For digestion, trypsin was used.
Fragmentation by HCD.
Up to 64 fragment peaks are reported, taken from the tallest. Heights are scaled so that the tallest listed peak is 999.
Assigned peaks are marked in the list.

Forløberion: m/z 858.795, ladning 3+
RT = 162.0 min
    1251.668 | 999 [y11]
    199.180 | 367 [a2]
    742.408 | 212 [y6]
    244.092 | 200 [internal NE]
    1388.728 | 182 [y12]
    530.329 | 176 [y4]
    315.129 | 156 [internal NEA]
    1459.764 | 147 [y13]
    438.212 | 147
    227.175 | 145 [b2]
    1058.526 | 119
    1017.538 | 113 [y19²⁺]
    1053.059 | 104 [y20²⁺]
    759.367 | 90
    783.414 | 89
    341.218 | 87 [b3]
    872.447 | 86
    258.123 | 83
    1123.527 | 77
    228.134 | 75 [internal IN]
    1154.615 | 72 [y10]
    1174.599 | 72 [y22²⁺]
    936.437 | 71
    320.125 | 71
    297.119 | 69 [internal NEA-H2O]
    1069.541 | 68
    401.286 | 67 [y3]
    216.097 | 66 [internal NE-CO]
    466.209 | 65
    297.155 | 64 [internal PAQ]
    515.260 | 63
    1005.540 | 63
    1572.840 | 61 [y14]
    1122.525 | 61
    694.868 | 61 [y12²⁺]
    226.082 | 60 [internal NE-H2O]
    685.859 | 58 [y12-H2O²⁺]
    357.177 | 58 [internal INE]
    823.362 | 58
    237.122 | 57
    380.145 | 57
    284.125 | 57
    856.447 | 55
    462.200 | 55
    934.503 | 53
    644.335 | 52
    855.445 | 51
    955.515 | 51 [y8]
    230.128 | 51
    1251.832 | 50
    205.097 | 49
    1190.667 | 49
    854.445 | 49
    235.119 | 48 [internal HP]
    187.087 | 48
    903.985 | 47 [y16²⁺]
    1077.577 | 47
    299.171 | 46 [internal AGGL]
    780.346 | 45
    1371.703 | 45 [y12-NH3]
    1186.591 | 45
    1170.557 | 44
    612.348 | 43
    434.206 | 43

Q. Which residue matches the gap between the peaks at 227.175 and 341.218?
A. The two peaks differ by 114.043; this matches asparagine (N), residue mass 114.043.

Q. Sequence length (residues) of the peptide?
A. A total of 24 residues.

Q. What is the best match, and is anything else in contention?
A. LINEAGGLSFLAHPAQNVPDEILR (prob. 0.99)

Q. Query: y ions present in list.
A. y3, y4, y6, y8, y10, y11, y12, y13, y14, y16, y19, y20 and y22.

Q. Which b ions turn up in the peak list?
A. b2 and b3.

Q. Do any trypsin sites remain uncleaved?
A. The peptide contains none.